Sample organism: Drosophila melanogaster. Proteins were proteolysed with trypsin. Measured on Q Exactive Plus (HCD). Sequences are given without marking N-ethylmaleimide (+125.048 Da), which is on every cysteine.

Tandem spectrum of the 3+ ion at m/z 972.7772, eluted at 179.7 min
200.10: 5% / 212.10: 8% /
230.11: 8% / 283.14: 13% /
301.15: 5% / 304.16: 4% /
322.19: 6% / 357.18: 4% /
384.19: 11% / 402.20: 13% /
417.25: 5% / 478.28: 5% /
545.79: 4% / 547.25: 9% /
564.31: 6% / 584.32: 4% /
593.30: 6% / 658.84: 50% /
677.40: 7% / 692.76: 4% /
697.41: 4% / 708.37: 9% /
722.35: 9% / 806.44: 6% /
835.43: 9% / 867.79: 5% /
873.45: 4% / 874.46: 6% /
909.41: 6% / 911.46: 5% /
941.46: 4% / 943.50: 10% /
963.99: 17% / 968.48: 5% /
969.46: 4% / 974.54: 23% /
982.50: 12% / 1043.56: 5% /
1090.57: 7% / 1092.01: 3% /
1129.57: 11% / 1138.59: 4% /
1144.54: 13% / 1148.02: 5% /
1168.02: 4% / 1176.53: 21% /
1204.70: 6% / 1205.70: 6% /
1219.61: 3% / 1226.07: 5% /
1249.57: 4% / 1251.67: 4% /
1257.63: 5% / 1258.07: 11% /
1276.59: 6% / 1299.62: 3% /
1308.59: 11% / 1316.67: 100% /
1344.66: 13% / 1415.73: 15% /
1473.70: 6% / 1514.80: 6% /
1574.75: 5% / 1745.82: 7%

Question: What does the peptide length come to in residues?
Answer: Number of residues: 24.

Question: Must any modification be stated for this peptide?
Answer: Yes, list oxidation on M10 and oxidation on M12.

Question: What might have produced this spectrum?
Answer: ATQTYGNNEM(ox)EM(ox)VVPEFHELFIER - 99%

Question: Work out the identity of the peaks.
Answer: [(304.16, "y(2)"), (417.25, "y(3)"), (564.31, "y(4)"), (677.40, "y(5)"), (806.44, "y(6)"), (943.50, "y(7)"), (1090.57, "y(8)"), (545.79, "y(8)++"), (1219.61, "y(9)"), (1316.67, "y(10)"), (658.84, "y(10)++"), (1415.73, "y(11)"), (708.37, "y(11)++"), (1514.80, "y(12)"), (969.46, "y(15)++"), (1148.02, "y(18)++"), (1176.53, "y(19)++"), (1258.07, "y(20)++"), (1308.59, "y(21)++"), (301.15, "b(3)"), (402.20, "b(4)"), (1144.54, "y(19)-CH4SO++"), (1226.07, "y(20)-CH4SO++"), (1249.57, "y(20)-NH3++"), (1276.59, "y(21)-CH4SO++"), (283.14, "b(3)-H2O"), (384.19, "b(4)-H2O"), (547.25, "b(5)-H2O"), (212.10, "int TQ-H2O"), (230.11, "int TQ")]

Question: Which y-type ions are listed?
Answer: y2, y3, y4, y5, y6, y7, y8, y9, y10, y11, y12, y15, y18, y19, y20 and y21.

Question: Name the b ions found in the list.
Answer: b3 and b4.

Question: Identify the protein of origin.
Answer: BcDNA.GH06032 (BcDNA.GH06032, Q9Y139), residues 224 to 247 (not unique: other genes encoding it, 1).

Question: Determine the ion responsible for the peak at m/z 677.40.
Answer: m/z 677.40 is identified as y(5), representing the last 5 residues (LFIER), charge 1+.